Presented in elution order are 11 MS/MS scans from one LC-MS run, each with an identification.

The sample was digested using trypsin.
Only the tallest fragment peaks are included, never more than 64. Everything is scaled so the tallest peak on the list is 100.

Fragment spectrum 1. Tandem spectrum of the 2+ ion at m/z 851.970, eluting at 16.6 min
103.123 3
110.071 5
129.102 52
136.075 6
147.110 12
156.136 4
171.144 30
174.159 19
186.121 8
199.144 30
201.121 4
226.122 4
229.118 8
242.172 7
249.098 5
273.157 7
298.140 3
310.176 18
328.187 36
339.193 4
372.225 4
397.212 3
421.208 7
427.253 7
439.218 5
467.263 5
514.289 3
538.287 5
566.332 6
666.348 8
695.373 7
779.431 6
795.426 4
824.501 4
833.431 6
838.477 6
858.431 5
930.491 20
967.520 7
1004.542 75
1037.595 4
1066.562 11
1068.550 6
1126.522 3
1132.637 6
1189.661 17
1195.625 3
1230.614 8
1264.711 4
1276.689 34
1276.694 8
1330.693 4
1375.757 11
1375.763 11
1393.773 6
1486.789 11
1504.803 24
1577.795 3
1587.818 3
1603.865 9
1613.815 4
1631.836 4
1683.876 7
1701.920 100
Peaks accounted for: 147.110 y1, 310.176 y2, 439.218 y3, 538.287 y4, 666.348 y5, 779.431 y6, 1004.542 y8, 1132.637 y9, 1189.661 y10, 1276.689 y11, 1375.757 y12, 1504.803 y13, 1603.865 y14, 199.144 b2, 328.187 b3, 427.253 b4, 514.289 b5, 1037.595 b10, 1393.773 b13, 129.102 y1-H2O, 421.208 y3-H2O, 1486.789 y13-H2O, 201.121 internal VE-CO, 229.118 internal VE, 273.157 internal SGK, 372.225 internal VSGK, 467.263 internal PQIQ, 566.332 internal PQIQV, 695.373 internal PQIQVE, 136.075 immonium Y
Peptide matches:
1) VVEVSGKPQIQVEYK, probability 0.99
Intensity explained: 57% | Bonds covered: 13 of 14 | Observed mass: 1701.925 Da

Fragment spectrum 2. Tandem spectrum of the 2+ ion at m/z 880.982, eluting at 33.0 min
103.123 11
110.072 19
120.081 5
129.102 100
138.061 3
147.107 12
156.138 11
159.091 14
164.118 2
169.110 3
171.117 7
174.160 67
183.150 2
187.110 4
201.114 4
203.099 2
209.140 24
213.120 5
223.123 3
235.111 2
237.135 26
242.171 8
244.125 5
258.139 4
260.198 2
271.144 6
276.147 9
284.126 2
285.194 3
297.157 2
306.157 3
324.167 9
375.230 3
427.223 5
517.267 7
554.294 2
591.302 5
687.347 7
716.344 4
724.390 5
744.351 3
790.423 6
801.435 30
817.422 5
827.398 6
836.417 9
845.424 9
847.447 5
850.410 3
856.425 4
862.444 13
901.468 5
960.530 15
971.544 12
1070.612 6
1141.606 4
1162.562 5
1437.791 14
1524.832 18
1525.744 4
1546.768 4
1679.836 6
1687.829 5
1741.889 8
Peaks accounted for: 375.230 y3, 591.302 y5, 801.435 y7, 971.544 y9, 1070.612 y10, 1437.791 y15, 1524.832 y16, 237.135 b2, 324.167 b3, 790.423 b9, 847.447 b10, 960.530 b11, 129.102 y1-H2O, 687.347 y6-NH3, 306.157 b3-H2O, 209.140 a2, 297.157 internal PAGA, 427.223 internal PLTD, 110.072 immonium H
Peptide matches:
1) HVSPAGAAVGLPLTDVEK, probability 0.90
Intensity explained: 51% | Bonds covered: 8 of 17 | Observed mass: 1759.949 Da

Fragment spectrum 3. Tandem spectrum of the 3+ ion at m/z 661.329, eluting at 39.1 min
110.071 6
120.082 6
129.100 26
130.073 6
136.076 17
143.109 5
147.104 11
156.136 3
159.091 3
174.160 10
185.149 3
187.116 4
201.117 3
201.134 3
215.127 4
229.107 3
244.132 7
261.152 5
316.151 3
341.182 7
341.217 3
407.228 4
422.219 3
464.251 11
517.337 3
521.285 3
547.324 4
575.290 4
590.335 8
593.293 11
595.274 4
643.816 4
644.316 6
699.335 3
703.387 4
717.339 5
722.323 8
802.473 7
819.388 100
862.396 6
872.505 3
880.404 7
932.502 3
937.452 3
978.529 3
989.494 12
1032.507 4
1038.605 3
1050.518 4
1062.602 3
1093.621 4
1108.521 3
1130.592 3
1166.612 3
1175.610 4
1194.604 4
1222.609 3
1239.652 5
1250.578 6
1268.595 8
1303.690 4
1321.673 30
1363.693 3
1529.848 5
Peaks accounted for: 407.228 y3, 464.251 y4, 593.293 y5, 819.388 y7, 989.494 y9, 717.339 b7, 880.404 b8, 1050.518 b10, 575.290 y5-H2O, 699.335 b7-H2O, 862.396 b8-H2O, 1032.507 b10-H2O, 136.076 immonium Y
Peptide matches:
1) LSATQSEYLGIPEEGPYK, probability 0.99
Intensity explained: 40% | Bonds covered: 8 of 17 | Observed mass: 1980.965 Da

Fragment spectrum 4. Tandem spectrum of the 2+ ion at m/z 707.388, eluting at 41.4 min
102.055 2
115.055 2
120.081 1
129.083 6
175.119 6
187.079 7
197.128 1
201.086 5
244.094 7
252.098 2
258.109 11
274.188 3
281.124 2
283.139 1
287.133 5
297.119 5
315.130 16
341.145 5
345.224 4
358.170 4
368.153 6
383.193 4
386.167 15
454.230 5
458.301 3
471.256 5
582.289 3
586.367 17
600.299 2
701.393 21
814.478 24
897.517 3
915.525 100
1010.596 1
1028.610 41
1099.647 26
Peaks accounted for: 175.119 y1, 274.188 y2, 345.224 y3, 586.367 y5, 701.393 y6, 814.478 y7, 915.525 y8, 1028.610 y9, 1099.647 y10, 315.130 b4, 386.167 b5, 600.299 b7, 897.517 y8-H2O, 1010.596 y9-H2O, 297.119 b4-H2O, 368.153 b5-H2O, 582.289 b7-H2O, 287.133 a4, 358.170 a5, 201.086 internal EA, 244.094 internal DQ, 258.109 internal GEA, 102.055 immonium E
Peptide matches:
1) AGGEAITLDQLAVR, probability 0.99
Intensity explained: 88% | Bonds covered: 9 of 13 | Observed mass: 1412.761 Da

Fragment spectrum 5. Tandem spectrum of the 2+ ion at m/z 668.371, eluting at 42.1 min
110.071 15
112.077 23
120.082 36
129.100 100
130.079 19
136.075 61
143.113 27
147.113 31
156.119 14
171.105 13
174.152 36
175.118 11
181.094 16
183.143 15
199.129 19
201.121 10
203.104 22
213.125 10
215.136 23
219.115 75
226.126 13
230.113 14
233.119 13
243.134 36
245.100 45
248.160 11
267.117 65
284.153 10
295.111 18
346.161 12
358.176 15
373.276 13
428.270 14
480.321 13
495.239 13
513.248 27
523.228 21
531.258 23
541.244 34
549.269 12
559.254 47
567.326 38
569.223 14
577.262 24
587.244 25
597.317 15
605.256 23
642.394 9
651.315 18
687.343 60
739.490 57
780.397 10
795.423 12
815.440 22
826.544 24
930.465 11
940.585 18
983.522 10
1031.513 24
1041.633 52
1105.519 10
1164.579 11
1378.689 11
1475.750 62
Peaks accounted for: 147.113 y1, 373.276 y3, 826.544 y8, 940.585 y9, 1041.633 y10, 295.111 b2, 267.117 a2, 136.075 immonium Y
Peptide matches:
1) YMTNSPGLVLIK, probability 0.85
2) YMTNSPGLVLLK, probability 0.05
Intensity explained: 18% | Bonds covered: 5 of 11 | Observed mass: 1334.727 Da
Looks chimeric with: GLPM[+15.9949]IPTFVTDKPTGQER, charge 3, m/z 668.34; its peaks: 175.118 y1, 687.343 y6, 815.440 y7, 930.465 y8, 1031.513 y9, 1378.689 y12, 1475.750 y13

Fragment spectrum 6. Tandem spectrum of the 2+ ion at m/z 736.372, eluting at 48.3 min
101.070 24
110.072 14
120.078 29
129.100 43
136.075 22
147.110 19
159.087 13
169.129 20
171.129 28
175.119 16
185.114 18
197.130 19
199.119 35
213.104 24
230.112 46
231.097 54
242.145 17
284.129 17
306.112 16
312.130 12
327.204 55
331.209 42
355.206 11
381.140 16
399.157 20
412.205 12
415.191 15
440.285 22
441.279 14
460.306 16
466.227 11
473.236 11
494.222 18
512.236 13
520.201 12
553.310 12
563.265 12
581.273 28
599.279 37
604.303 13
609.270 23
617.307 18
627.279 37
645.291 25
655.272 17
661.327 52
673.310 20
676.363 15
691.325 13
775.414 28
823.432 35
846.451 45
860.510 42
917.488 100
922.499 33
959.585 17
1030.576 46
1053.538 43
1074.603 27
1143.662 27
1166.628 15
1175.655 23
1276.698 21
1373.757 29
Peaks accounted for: 175.119 y1, 676.363 y6, 823.432 y7, 922.499 y8, 1053.538 y9, 1166.628 y10, 306.112 b3
Peptide matches:
1) TGM[+15.9949]IMVFGEITTR, probability 0.90
Intensity explained: 11% | Bonds covered: 6 of 12 | Observed mass: 1470.729 Da
Looks chimeric with: VPTTDVSVVDLTVK, charge 2, m/z 736.92; its peaks: 197.130 b2, 860.510 y8, 959.585 y9, 1074.603 y10, 1175.655 y11, 1276.698 y12, 1373.757 y13

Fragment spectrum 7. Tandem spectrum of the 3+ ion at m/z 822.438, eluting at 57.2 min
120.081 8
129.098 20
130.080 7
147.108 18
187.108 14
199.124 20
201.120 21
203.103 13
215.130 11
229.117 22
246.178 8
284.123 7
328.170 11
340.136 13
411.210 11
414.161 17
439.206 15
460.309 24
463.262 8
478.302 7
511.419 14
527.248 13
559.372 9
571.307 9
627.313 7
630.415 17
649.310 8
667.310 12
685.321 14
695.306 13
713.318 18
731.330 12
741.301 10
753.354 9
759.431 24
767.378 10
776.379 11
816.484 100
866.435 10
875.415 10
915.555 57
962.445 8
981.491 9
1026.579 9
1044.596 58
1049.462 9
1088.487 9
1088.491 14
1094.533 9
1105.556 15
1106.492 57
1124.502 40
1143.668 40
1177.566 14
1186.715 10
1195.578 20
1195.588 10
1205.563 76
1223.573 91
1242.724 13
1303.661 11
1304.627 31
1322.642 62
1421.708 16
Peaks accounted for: 246.178 y2, 460.309 y4, 559.372 y5, 630.415 y6, 816.484 y8, 915.555 y9, 1044.596 y10, 1143.668 y11, 1242.724 y12, 627.313 b6, 1124.502 b11, 1223.573 b12, 1322.642 b13, 1421.708 b14, 1026.579 y10-H2O, 340.136 b3-H2O, 439.206 b4-H2O, 875.415 b8-H2O, 962.445 b9-H2O, 1049.462 b10-H2O, 1106.492 b11-H2O, 1205.563 b12-H2O, 1304.627 b13-H2O, 1195.578 a12, 229.117 internal VE, 328.170 internal PMV
Peptide matches:
1) EPMVLGHESSGVVVEVGEAVTLVK, probability 0.90
Intensity explained: 64% | Bonds covered: 11 of 23 | Observed mass: 2464.292 Da

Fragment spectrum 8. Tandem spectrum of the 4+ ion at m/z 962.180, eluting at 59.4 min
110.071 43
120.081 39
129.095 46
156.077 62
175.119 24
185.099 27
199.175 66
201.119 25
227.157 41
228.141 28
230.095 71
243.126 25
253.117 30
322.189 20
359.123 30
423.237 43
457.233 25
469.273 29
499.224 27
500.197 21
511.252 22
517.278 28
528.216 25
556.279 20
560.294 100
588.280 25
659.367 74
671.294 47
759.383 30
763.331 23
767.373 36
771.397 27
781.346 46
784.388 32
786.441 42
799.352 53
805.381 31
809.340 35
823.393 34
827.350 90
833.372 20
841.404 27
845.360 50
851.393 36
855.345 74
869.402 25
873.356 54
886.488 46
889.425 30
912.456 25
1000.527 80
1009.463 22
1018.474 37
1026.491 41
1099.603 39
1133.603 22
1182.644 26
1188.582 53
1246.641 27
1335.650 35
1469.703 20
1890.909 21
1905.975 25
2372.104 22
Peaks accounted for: 175.119 y1, 322.189 y2, 423.237 y3, 560.294 y4, 659.367 y5, 886.488 y7, 1000.527 y8, 1099.603 y9, 1246.641 y10, 767.373 y13(2+), 889.425 y15(2+), 1890.909 y16, 556.279 b6, 671.294 b7, 784.388 b8, 841.404 b9, 912.456 b10, 1026.491 b11, 1182.644 y10-CH4SO, 823.393 b9-H2O, 1009.463 b11-NH3, 500.197 internal PSAED, 110.071 immonium H, 120.081 immonium F
Peptide matches:
1) VGGDNIDIGANPSAEDGDEELEDGTEM[+15.9949]VNNIVHTFR, probability 0.99
Intensity explained: 38% | Bonds covered: 18 of 35 | Observed mass: 3844.691 Da

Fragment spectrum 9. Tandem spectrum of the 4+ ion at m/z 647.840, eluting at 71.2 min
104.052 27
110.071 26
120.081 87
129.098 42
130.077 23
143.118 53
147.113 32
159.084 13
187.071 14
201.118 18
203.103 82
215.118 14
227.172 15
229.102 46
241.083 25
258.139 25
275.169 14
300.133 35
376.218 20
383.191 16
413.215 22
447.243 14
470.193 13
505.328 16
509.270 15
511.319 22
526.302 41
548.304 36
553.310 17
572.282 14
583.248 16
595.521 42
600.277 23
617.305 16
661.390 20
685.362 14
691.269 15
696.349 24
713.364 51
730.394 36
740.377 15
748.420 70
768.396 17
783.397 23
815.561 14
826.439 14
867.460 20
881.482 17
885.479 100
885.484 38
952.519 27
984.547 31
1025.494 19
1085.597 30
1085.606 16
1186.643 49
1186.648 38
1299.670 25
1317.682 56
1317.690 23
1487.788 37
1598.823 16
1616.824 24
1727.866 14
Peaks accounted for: 147.113 y1, 275.169 y2, 376.218 y3, 548.304 y5, 661.390 y6, 748.420 y7, 885.479 y8, 984.547 y9, 1085.597 y10, 1186.643 y11, 1317.682 y12, 1487.788 y14, 1616.824 y15, 227.172 b2, 526.302 b5, 730.394 b7, 867.460 y8-H2O, 1299.670 y12-H2O, 1598.823 y15-H2O, 1727.866 y16-H2O, 509.270 b5-NH3, 713.364 b7-NH3, 826.439 b8-NH3, 187.071 internal EG, 203.103 internal TT, 413.215 internal INNA, 104.052 immonium M, 110.071 immonium H, 120.081 immonium F
Peptide matches:
1) IINNAFGIEEGLMTTVHSITATQK, probability 0.99
Intensity explained: 56% | Bonds covered: 16 of 23 | Observed mass: 2587.331 Da

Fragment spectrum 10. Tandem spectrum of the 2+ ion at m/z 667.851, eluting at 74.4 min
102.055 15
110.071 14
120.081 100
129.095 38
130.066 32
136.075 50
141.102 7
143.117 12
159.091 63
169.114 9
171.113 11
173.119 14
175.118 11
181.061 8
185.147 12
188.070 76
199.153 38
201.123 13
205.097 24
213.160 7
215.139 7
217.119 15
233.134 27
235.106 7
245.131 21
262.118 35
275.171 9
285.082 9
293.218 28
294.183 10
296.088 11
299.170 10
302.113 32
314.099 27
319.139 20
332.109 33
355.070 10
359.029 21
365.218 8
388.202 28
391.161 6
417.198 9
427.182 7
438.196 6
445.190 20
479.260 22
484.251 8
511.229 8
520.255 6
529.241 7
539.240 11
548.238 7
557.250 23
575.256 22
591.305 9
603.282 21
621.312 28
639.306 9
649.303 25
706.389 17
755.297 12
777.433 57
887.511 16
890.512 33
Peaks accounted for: 294.183 y2, 365.218 y3, 479.260 y4, 706.389 y6, 777.433 y7, 890.512 y8, 332.109 b3, 445.190 b4, 314.099 b3-H2O, 427.182 b4-H2O, 102.055 a1, 417.198 a4, 299.170 internal LAN, 120.081 immonium F
Peptide matches:
1) [+42.0106]-SSDLLANLNAFK, probability 0.99
Intensity explained: 28% | Bonds covered: 7 of 11 | Observed mass: 1333.687 Da

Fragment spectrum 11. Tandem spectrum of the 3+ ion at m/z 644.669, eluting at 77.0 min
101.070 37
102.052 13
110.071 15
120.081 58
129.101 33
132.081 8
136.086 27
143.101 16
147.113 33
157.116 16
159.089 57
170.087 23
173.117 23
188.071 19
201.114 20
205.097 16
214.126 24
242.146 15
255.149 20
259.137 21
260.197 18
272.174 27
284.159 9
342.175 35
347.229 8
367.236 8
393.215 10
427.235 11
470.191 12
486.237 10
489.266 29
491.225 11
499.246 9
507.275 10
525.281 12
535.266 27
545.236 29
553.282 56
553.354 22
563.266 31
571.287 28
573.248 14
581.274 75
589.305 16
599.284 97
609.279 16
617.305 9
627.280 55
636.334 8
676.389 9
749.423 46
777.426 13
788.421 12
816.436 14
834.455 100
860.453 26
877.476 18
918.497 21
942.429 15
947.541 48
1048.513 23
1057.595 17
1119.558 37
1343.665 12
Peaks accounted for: 147.113 y1, 260.197 y2, 489.266 y4, 749.423 y6, 877.476 y7, 284.159 b3, 486.237 b5, 942.429 b10, 129.101 y1-H2O, 860.453 y7-NH3, 101.070 immonium Q, 120.081 immonium F
Peptide matches:
1) SPVMADLNGGLQFLNDLK, probability 0.90
Intensity explained: 21% | Bonds covered: 8 of 17 | Observed mass: 1930.985 Da